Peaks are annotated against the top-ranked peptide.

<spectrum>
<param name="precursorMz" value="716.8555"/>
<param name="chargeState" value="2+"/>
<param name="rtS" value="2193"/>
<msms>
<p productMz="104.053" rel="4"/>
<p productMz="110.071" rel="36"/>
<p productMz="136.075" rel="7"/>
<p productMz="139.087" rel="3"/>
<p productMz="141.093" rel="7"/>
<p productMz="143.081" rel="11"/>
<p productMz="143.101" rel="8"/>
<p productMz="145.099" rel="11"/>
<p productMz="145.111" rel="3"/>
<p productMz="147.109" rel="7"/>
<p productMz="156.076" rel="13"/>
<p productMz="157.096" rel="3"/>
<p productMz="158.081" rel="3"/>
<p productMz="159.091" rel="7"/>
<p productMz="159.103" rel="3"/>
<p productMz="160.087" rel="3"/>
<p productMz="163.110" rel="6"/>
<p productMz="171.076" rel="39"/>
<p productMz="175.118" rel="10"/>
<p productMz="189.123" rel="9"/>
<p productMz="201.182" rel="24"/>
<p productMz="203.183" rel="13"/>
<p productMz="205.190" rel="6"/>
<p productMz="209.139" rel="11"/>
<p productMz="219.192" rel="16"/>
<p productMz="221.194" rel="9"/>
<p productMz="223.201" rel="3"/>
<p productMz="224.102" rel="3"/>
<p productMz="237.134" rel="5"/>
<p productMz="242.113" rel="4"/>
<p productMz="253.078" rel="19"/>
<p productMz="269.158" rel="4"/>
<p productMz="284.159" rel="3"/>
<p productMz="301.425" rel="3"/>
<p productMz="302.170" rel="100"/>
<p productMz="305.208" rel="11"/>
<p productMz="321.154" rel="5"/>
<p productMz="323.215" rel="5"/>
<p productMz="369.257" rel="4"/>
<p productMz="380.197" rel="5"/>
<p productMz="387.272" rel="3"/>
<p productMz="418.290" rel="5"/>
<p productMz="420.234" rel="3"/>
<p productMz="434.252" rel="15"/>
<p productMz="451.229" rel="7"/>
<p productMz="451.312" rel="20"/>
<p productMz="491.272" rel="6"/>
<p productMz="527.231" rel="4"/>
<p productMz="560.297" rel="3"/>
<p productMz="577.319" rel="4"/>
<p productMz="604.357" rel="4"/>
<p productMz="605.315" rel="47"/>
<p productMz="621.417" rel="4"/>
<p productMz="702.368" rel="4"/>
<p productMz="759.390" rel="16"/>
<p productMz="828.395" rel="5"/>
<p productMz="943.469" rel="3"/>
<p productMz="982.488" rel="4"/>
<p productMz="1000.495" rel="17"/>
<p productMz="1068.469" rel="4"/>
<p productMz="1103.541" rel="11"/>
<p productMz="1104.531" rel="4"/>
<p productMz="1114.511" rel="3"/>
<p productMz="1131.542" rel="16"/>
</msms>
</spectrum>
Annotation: 302.170 [y3]; 605.315 [b3]; 1000.495 [b8]; 1131.542 [b9]; 759.390 [b5]; 434.252 [b1]; 1103.541 [a9]; 189.123 [y2]; 491.272 [b2]; 828.395 [y9]; 104.053 [imm. M]; 982.488 [b8-18]; 702.368 [b4]; 577.319 [a3]; 242.113 [internal GPS]; 224.102 [internal GPS-18]; 943.469 [b7]; 1114.511 [b9-17]; 284.159 [y3-18]
ID: [iTRAQ8plex]-EGNPGPSGMP[Oxidation]GL (confidence 99%)
Calculated monoisotopic mass: 1431.6971 Da; Matched intensity: 42%; Observed mass: 1431.696 Da; Termini: one end was not made by the enzyme; Order taken from the database: P6-S7, G11-L12

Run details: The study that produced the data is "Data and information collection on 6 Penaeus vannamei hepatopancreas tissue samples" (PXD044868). Source organism: Penaeus vannamei. The sample: material: hepatopancreas; treatment: white spot syndrome virus infection; time: 12 h post infection. Cleavage enzyme: trypsin. The instrument in this experiment was Q Exactive HF.